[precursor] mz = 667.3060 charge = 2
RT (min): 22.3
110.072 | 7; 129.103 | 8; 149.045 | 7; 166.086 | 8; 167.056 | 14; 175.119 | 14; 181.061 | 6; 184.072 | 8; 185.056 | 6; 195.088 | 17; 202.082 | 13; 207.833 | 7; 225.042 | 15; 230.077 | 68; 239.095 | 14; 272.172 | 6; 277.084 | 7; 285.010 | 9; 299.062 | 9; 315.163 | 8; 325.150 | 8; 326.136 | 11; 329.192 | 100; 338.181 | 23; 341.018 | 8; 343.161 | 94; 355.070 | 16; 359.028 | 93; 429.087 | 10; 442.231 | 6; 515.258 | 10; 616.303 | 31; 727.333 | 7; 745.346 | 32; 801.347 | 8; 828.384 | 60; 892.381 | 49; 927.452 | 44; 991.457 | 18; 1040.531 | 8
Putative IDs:
1) NDLVM(+15.99)ETADGPR, confident
Mods: oxidation on M5 | Formula: C53H88N16O22S | Monoisotopic mass: 1332.5980 Da | Precursor error: -0.4 ppm | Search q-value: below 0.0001 | Precursor neutral mass: 1332.597 Da
Fragment annotation:
- 175.119: y1
- 202.082: a2
- 230.077: b2
- 272.172: y2
- 277.084: int. M(+15.99)E
- 315.163: a3
- 325.150: b3-H2O
- 326.136: b3-NH3
- 329.192: y3
- 343.161: b3
- 442.231: b4
- 515.258: y5
- 616.303: y6
- 727.333: y7-H2O
- 745.346: y7
- 801.347: b7-H2O
- 828.384: y8-CH4SO
- 892.381: y8
- 927.452: y9-CH4SO
- 991.457: y9
- 1040.531: y10-CH4SO

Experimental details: The proteins underwent trypsin digestion. The measurements used Q Exactive as the mass spectrometer and HCD for fragmentation.